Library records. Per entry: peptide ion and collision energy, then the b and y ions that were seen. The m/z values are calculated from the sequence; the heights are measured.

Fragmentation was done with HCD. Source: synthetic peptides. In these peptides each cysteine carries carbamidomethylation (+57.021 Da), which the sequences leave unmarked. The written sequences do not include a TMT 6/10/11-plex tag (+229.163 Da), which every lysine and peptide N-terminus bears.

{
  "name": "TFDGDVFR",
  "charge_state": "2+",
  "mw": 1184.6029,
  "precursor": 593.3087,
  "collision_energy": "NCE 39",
  "msms": [[175.119, 21, "y1"], [322.187, 3, "y2"], [331.218, 7, "b1"], [421.256, 30, "y3"], [478.286, 4, "b2"], [536.283, 1, "y4"], [593.304, 100, "y5"], [650.335, 3, "b4"], [708.331, 3, "y6"], [765.362, 38, "b5"], [855.400, 3, "y7"], [864.430, 8, "b6"], [1011.498, 3, "b7"]]
}

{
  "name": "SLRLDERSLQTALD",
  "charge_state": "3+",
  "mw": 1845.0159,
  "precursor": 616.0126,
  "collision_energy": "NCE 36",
  "msms": [[134.045, 15, "y1"], [247.129, 34, "y2"], [293.697, 15, "b3^2+"], [318.166, 4, "y3"], [350.239, 3, "b4^2+"], [407.753, 100, "b5^2+"], [430.286, 3, "b2"], [472.274, 9, "b6^2+"], [550.325, 7, "b7^2+"], [593.841, 7, "b8^2+"], [650.383, 13, "b9^2+"], [714.412, 19, "b10^2+"], [764.936, 36, "b11^2+"], [800.454, 63, "b12^2+"], [814.498, 12, "b5"], [856.996, 6, "b13^2+"], [1032.532, 22, "y9"]]
}

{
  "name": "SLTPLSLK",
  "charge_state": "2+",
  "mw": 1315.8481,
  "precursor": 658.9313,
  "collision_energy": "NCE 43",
  "msms": [[317.202, 100, "b1"], [376.276, 73, "y1"], [393.768, 1, "y5^2+"], [430.286, 83, "b2"], [489.360, 28, "y2"], [531.334, 75, "b3"], [576.392, 50, "y3"], [628.387, 6, "b4"], [689.476, 10, "y4"], [741.471, 13, "b5"], [786.529, 64, "y5"], [828.503, 12, "b6"], [887.576, 10, "y6"], [941.587, 3, "b7"], [1000.660, 4, "y7"]]
}

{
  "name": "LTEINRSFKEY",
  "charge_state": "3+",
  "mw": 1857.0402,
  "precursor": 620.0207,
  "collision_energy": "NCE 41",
  "msms": [[182.081, 4, "y1"], [343.254, 29, "b1"], [444.302, 25, "b2"], [478.790, 10, "b6^2+"], [529.795, 3, "y6^2+"], [573.345, 100, "b3"], [595.840, 4, "b8^2+"], [643.359, 15, "y8^2+"], [668.382, 26, "y3"], [686.429, 33, "b4"], [707.880, 5, "y9^2+"], [758.404, 17, "y10^2+"], [800.472, 22, "b5"], [815.450, 32, "y4"], [902.482, 38, "y5"], [1190.673, 7, "b8"], [1515.800, 3, "y10"]]
}

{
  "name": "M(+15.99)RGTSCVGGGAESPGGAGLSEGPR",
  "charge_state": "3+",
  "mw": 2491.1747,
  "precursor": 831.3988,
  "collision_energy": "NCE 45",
  "msms": [[175.119, 22, "y1"], [272.172, 12, "y2"], [329.193, 94, "y3"], [377.206, 2, "b1"], [458.236, 11, "y4"], [469.723, 4, "b6^2+"], [499.257, 6, "y11^2+"], [545.268, 24, "y5"], [576.279, 3, "b9^2+"], [604.789, 12, "b10^2+"], [640.308, 5, "b11^2+"], [658.352, 11, "y6"], [704.829, 4, "b12^2+"], [715.373, 36, "y7"], [748.345, 3, "b13^2+"], [786.410, 17, "y8"], [843.432, 34, "y9"], [900.453, 97, "y10"], [997.506, 100, "y11"], [1058.495, 4, "y23^2+"], [1084.538, 33, "y12"], [1159.539, 4, "b23^2+"], [1213.581, 11, "y13"], [1284.618, 4, "y14"], [1341.639, 5, "y15"], [1398.661, 4, "y16"], [1455.682, 9, "y17"]]
}

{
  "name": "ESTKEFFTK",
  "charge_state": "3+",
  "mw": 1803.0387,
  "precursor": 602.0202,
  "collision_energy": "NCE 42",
  "msms": [[359.213, 94, "b1"], [376.276, 100, "y1"], [446.245, 34, "b2"], [452.779, 18, "b4^2+"], [477.323, 70, "y2"], [517.300, 62, "b5^2+"], [547.292, 20, "b3"], [590.834, 34, "b6^2+"], [624.392, 52, "y3"], [629.384, 10, "y6^2+"], [664.369, 19, "b7^2+"], [679.908, 7, "y7^2+"], [714.892, 9, "b8^2+"], [723.424, 34, "y8^2+"], [771.460, 42, "y4"], [900.503, 23, "y5"], [904.550, 2, "b4"], [1033.593, 7, "b5"], [1180.661, 4, "b6"], [1327.730, 2, "b7"]]
}

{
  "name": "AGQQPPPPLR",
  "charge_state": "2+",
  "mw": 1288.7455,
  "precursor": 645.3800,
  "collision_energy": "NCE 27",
  "msms": [[175.119, 43, "y1"], [301.207, 17, "b1"], [358.229, 8, "b2"], [482.309, 6, "y4"], [486.287, 20, "b3"], [579.361, 10, "y5"], [614.346, 100, "b4"], [676.414, 81, "y6"], [711.399, 10, "b5"], [804.473, 10, "y7"], [808.451, 4, "b6"], [989.553, 14, "y9"]]
}

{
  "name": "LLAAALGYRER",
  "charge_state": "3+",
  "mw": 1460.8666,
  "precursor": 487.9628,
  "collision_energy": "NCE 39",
  "msms": [[175.119, 68, "y1"], [230.635, 2, "y3^2+"], [304.162, 14, "y2"], [312.167, 6, "y4^2+"], [340.677, 12, "y5^2+"], [343.254, 37, "b1"], [397.219, 14, "y6^2+"], [432.738, 9, "y7^2+"], [456.338, 43, "b2"], [460.263, 3, "y3"], [468.257, 9, "y8^2+"], [503.775, 22, "y9^2+"], [527.375, 83, "b3"], [560.317, 45, "y10^2+"], [579.863, 13, "b9^2+"], [598.413, 100, "b4"], [623.326, 3, "y4"], [644.385, 16, "b10^2+"], [669.450, 69, "b5"], [680.347, 18, "y5"], [782.534, 3, "b6"], [793.432, 7, "y6"], [839.555, 4, "b7"], [864.469, 5, "y7"], [935.506, 4, "y8"], [1006.543, 5, "y9"], [1119.627, 2, "y10"]]
}

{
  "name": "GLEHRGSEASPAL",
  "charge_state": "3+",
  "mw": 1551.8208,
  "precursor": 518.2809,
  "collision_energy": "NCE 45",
  "msms": [[132.102, 28, "y1"], [203.139, 6, "y2"], [287.192, 9, "b1"], [300.192, 15, "y3"], [333.692, 7, "b4^2+"], [400.276, 14, "b2"], [411.743, 11, "b5^2+"], [440.254, 3, "b6^2+"], [483.770, 11, "b7^2+"], [529.318, 38, "b3"], [548.291, 100, "b8^2+"], [583.809, 30, "b9^2+"], [627.325, 21, "b10^2+"], [666.377, 12, "b4"], [675.852, 6, "b11^2+"]]
}

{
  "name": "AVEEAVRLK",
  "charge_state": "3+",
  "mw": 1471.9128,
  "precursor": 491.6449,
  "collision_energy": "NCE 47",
  "msms": [[301.207, 97, "b1"], [323.234, 6, "y3^2+"], [372.768, 4, "y4^2+"], [376.276, 100, "y1"], [400.276, 70, "b2"], [408.287, 24, "y5^2+"], [472.808, 13, "y6^2+"], [489.360, 68, "y2"], [492.787, 9, "b7^2+"], [529.318, 81, "b3"], [537.329, 5, "y7^2+"], [586.864, 8, "y8^2+"], [645.461, 2, "y3"], [658.361, 86, "b4"], [729.398, 39, "b5"], [744.529, 1, "y4"], [815.566, 2, "y5"], [828.466, 10, "b6"], [944.609, 3, "y6"], [1073.652, 5, "y7"], [1172.720, 2, "y8"]]
}